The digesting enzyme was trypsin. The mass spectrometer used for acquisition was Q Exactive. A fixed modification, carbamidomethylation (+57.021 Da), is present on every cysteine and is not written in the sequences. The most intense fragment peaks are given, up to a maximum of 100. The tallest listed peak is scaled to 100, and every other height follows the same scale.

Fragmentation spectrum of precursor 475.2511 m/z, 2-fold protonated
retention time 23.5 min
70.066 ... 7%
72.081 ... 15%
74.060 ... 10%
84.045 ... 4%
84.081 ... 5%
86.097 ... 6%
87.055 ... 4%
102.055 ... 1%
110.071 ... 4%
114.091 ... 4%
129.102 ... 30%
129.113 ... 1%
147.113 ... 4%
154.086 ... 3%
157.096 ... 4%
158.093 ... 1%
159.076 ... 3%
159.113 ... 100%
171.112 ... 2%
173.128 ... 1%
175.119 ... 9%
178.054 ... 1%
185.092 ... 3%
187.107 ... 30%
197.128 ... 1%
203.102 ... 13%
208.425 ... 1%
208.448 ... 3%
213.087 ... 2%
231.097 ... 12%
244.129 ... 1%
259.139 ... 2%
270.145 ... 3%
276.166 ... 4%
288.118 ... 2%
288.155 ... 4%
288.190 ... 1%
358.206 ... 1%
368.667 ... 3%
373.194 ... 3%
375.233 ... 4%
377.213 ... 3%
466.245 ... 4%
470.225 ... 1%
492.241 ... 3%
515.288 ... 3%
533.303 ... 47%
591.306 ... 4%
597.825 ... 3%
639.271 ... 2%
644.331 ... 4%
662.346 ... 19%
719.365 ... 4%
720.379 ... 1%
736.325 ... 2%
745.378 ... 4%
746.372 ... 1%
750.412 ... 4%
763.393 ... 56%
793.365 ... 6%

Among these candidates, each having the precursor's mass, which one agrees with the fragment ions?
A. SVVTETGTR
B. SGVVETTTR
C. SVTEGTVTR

Answer: C
b and y ions matched to peaks: 4 for A, 4 for B and 8 for C.

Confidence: 0.99
Peak identities: 175.12 = y(1) | 276.17 = y(2) | 375.23 = y(3) | 533.30 = y(5) | 662.35 = y(6) | 763.39 = y(7) | 187.11 = b(2) | 288.16 = b(3) | 158.09 = y(1)-17 | 259.14 = y(2)-17 | 358.21 = y(3)-17 | 515.29 = y(5)-18 | 644.33 = y(6)-18 | 745.38 = y(7)-18 | 746.37 = y(7)-17 | 373.19 = y(7)-18(2+) | 270.15 = b(3)-18 | 159.11 = a(2) | 466.25 = precursor-18(2+) | 159.08 = GT internal | 203.10 = TE-28 internal | 213.09 = TE-18 internal | 231.10 = TE internal | 288.12 = TEG internal | 72.08 = immonium V | 74.06 = immonium T | 84.05 = immonium E-18 | 102.06 = immonium E | 129.11 = immonium R